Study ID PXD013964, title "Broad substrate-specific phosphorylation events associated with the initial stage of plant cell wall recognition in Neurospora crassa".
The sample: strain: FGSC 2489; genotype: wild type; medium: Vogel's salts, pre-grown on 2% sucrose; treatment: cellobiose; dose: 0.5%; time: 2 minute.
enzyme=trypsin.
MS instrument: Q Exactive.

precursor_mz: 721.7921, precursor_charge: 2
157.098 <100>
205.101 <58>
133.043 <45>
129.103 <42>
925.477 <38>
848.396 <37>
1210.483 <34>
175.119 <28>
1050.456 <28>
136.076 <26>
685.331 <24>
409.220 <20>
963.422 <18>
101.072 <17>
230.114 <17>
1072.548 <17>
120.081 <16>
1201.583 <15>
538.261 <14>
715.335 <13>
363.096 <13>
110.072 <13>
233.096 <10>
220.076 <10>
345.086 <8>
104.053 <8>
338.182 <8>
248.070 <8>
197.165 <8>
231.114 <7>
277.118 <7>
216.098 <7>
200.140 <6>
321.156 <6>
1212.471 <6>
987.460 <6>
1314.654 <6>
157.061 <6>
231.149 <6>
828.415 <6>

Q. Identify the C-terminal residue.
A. R, arginine.

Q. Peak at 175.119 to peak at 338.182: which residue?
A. Gap 163.063: tyrosine (Y), residue mass 163.063.

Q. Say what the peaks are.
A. 104.053 immonium M | 120.081 immonium F | 133.043 immonium C(cam) | 136.076 immonium Y | 175.119 y1 | 205.101 a2 | 220.076 int C(cam)S-CO | 233.096 b2 | 248.070 int C(cam)S | 277.118 int FE | 321.156 y2-NH3 | 338.182 y2 | 345.086 int C(cam)SD-H2O | 363.096 int C(cam)SD | 409.220 y3 | 538.261 y4 | 685.331 y5 | 848.396 y6 | 963.422 y7 | 1050.456 y8 | 1210.483 y9

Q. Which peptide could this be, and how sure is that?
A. TMC(cam)SDYFEAYR (prob. 0.99)

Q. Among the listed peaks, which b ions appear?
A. b2.

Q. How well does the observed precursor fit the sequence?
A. With a calculated m/z of 721.7894, the error comes to +3.7 ppm.

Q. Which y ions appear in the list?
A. y1, y2, y3, y4, y5, y6, y7, y8 and y9.

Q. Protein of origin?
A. Cytochrome c oxidase-assembly factor cox-23, mitochondrial (cox-23, Q7S4H6), residues 51 to 61.